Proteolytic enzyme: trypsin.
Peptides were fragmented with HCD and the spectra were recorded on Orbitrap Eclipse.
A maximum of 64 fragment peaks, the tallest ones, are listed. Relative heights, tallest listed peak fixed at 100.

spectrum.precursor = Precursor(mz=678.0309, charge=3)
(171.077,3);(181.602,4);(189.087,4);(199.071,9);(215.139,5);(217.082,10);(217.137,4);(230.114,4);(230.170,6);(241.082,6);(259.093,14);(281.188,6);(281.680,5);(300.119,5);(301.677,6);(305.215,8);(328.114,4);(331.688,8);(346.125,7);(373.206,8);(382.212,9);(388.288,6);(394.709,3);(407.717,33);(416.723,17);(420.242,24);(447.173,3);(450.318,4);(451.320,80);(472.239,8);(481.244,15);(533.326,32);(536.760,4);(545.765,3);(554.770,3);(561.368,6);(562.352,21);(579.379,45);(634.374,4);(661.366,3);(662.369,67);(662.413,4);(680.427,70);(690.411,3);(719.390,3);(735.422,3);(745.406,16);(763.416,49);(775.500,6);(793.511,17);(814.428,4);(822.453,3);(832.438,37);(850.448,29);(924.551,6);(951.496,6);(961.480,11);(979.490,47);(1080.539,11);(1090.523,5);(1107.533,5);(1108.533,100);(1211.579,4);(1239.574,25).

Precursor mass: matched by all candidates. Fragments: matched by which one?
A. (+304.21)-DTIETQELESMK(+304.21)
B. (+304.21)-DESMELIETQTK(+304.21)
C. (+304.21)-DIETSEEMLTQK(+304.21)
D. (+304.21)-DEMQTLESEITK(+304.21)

Option C.

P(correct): 99%
Annotated peaks: 171.077: int. TS-H2O, 189.087: int. TS, 199.071: int. SE-H2O, 215.139: int. LT, 217.082: int. SE, 230.114: int. TQ, 241.082: int. EE-H2O, 259.093: int. EE, 281.680: y2-NH3(2+), 305.215: cleaved tag, 328.114: int. SEE-H2O, 346.125: int. SEE, 420.242: b1, 447.173: int. ETSE, 451.320: y1, 533.326: b2, 561.368: y2-H2O, 562.352: y2-NH3, 579.379: y2, 634.374: a3, 662.369: b3, 662.413: y3-H2O, 680.427: y3, 735.422: a4, 745.406: b4-H2O, 763.416: b4, 775.500: y4-H2O, 793.511: y4, 822.453: a5, 832.438: b5-H2O, 850.448: b5, 924.551: y5, 951.496: a6, 961.480: b6-H2O, 979.490: b6, 1080.539: a7, 1090.523: b7-H2O, 1108.533: b7, 1211.579: a8, 1239.574: b8